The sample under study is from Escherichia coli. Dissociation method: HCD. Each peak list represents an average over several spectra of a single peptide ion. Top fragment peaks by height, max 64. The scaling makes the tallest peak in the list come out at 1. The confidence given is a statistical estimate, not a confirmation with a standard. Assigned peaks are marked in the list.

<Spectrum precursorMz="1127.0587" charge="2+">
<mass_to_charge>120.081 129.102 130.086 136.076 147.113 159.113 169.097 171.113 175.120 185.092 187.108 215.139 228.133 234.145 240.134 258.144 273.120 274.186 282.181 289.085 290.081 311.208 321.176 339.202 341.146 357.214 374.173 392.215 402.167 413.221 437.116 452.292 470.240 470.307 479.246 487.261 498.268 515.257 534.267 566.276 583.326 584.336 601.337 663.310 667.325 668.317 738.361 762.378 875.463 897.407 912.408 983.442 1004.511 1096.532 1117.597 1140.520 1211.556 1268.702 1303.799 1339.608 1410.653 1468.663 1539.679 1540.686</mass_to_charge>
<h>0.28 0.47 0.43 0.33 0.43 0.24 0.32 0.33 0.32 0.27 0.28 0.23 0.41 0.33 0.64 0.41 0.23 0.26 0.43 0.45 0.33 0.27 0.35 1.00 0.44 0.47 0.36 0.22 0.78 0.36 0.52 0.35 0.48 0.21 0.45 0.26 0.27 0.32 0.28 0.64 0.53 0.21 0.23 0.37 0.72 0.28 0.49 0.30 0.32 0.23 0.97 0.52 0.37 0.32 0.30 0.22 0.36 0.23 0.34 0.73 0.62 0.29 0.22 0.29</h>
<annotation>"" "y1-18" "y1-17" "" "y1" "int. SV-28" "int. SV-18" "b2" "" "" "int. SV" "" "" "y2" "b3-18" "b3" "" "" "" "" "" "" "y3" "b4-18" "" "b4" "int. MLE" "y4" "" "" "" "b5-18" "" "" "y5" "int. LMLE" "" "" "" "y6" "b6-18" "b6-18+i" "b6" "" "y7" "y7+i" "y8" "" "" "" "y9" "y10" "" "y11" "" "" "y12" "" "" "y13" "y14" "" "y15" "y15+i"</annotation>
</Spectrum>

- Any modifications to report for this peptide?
  Modified: yes (propionamide on C14).

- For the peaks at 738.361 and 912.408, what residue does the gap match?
  The distance between the peaks is 174.047, which fits the residue mass of cysteine (C) with propionamide, 174.046.

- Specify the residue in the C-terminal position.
  Residue: lysine (K).

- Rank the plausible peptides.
  GLSVLMLEAQDLAC(pam)ATSSASSK (0.99)

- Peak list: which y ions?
  y1, y2, y3, y4, y5, y6, y7, y8, y9, y10, y11, y12, y13, y14 and y15.

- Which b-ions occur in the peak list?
  b2, b3, b4 and b6.

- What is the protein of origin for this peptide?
  Aerobic glycerol-3-phosphate dehydrogenase (glpD, P13035), residues 26 to 47.

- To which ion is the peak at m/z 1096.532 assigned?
  It is y11 at m/z 1096.532: the last 11 residues (LACATSSASSK), charge 1+.